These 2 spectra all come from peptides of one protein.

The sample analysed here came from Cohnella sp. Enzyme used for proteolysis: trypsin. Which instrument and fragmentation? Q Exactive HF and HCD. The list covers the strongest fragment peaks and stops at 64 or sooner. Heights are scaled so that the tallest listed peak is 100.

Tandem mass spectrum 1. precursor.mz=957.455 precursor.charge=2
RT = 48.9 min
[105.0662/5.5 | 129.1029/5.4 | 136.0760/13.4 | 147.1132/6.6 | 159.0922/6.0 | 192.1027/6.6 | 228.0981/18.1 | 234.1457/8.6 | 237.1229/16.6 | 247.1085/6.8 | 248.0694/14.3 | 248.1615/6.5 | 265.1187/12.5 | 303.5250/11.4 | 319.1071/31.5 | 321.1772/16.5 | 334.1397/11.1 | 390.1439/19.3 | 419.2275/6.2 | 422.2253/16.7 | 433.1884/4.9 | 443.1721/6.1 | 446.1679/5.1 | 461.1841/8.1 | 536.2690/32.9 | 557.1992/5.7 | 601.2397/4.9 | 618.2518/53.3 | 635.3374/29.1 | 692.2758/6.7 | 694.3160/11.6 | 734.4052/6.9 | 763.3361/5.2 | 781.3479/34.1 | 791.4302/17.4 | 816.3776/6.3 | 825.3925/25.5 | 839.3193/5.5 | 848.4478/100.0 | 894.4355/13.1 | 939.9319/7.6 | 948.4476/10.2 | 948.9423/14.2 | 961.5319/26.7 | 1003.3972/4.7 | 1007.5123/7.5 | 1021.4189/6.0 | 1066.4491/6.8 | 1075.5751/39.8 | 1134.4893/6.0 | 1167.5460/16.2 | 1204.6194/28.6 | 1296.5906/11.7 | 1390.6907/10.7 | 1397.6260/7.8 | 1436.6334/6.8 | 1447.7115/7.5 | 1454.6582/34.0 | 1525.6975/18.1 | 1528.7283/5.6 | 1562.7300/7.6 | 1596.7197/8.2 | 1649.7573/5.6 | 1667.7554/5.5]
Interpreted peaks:
147.1132: y1
234.1457: y2
321.1772: y3
422.2253: y4
536.2690: y5
635.3374: y6
734.4052: y7
791.4302: y8
848.4478: y9
961.5319: y10
1075.5751: y11
1204.6194: y12
1390.6907: y13
1447.7115: y14
825.3925: y16(2+)
265.1187: b2
839.3193: b7
1066.4491: b9
129.1029: y1-18
247.1085: b2-18
334.1397: b3-18
237.1229: a2
948.4476: prec-18(2+)
948.9423: prec-17(2+)
446.1679: internal-SN(deam)GW
136.0760: imm(Y)
159.0922: imm(W)
Peptide: YTSN(deam)GWENIGGVVNTSSK - 99%

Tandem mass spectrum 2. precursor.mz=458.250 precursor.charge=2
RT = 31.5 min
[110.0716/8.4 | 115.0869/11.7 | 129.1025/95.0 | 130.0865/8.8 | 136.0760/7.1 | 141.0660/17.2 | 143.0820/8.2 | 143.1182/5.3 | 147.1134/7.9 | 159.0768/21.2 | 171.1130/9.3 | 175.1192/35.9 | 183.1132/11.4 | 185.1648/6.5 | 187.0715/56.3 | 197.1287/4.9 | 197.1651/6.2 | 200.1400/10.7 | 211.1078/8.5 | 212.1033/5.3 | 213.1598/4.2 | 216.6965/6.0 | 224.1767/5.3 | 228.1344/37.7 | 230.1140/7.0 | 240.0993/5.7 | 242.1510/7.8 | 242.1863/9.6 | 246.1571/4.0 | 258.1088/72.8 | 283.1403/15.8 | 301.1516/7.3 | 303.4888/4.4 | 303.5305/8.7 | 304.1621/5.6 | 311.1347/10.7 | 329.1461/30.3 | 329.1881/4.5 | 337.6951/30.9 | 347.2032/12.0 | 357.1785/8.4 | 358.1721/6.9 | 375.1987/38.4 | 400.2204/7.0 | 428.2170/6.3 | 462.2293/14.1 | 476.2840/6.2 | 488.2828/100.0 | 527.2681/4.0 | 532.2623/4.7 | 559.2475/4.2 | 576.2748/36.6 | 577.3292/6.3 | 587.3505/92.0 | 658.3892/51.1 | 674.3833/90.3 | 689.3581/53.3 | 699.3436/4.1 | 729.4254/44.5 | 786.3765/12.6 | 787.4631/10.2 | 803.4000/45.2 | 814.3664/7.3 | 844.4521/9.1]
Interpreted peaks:
175.1192: y1
304.1621: y2
375.1987: y3
488.2828: y4
587.3505: y5
658.3892: y6
729.4254: y7
844.4521: y8
187.0715: b2
258.1088: b3
329.1461: b4
428.2170: b5
358.1721: y3-17
240.0993: b3-18
311.1347: b4-18
159.0768: a2
230.1140: a3
301.1516: a4
400.2204: a5
115.0869: internal-AA-28
143.0820: internal-AA
143.1182: internal-AV-28
171.1130: internal-AV
185.1648: internal-VI-28
213.1598: internal-VI
242.1510: internal-AAV
357.1785: internal-DAAV
Peptide: ADAAVIAQ(deam)R - 99%

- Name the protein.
  S-layer homology domain-containing protein (KB449_35480, A0ABT6TTT8, Cohnella hashimotonis).

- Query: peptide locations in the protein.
  YTSNGWENIGGVVNTSSK (1019-1036), ADAAVIAQR (1243-1251).

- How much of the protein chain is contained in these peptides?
  The peptides cover 27 of the 1259 residues, i.e. 2%.